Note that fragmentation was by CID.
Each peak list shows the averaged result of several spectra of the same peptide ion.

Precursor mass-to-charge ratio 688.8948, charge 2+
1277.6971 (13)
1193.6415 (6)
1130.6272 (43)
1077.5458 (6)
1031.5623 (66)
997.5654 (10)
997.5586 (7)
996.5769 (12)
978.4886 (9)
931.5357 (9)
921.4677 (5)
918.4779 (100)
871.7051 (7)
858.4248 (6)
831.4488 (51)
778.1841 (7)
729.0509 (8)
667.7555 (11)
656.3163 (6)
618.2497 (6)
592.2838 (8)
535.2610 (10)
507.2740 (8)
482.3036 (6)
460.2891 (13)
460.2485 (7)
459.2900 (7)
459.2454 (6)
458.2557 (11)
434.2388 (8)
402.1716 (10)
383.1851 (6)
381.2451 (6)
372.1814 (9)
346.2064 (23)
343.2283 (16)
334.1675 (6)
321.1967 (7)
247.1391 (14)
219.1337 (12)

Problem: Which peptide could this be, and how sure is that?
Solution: VFVLSPLYDPVK
Probability correct: 99%

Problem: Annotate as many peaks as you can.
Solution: 343.2283 y3+, 458.2557 y4+, 831.4488 y7+, 918.4779 y8+, 1031.5623 y9+, 1130.6272 y10+, 1277.6971 y11+, 247.1391 b2+, 346.2064 b3+, 459.2900 b4+, 507.2740 y9-H2O++

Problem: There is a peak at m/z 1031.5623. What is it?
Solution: You are looking at y9+ at m/z 1031.5623, which corresponds to the last 9 residues (LSPLYDPVK), charge 1+.